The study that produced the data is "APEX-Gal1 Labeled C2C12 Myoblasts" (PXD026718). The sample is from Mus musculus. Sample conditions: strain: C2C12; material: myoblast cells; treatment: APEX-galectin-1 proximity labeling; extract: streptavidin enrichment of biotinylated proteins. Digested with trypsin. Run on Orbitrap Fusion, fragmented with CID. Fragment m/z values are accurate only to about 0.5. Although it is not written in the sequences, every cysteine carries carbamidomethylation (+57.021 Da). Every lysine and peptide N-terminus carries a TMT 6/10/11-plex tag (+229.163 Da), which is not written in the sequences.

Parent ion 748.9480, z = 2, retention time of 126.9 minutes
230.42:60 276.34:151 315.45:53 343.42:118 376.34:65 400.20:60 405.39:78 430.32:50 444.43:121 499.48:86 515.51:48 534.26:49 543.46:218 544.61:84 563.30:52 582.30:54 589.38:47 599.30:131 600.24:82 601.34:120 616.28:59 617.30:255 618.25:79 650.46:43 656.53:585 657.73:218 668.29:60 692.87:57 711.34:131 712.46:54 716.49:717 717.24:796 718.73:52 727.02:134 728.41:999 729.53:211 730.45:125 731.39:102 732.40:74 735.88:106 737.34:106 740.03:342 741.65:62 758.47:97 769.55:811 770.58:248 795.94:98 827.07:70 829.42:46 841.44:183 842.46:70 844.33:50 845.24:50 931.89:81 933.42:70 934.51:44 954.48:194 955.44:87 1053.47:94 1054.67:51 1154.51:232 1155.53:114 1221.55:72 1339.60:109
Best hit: LTVLIPPEETR
Confidence: confident, 99%
Modified residues: only the fixed ones
Theoretical neutral mass: 1495.8813 Da
Precursor error: +0.1 ppm
Bond coverage: 8 of 10
Species: Mus musculus
Precursor neutral mass: 1495.881 Da
Stretches of unproven order: T10-R11
Annotated peaks: 276.34 -> y2 | 405.39 -> y3 | 534.26 -> y4 | 728.41 -> y6 | 841.44 -> y7 | 954.48 -> y8 | 1053.47 -> y9 | 1154.51 -> y10 | 343.42 -> b1 | 444.43 -> b2 | 543.46 -> b3 | 656.53 -> b4 | 769.55 -> b5 | 711.34 -> y6-NH3 | 315.45 -> a1 | 515.51 -> a3 | 741.65 -> a5 | 740.03 -> parent-H2O(2+) | 544.61 -> b3 M+1 | 712.46 -> y6-NH3 M+1 | 729.53 -> y6 M+1 | 770.58 -> b5 M+1 | 842.46 -> y7 M+1 | 955.44 -> y8 M+1 | 1155.53 -> y10 M+1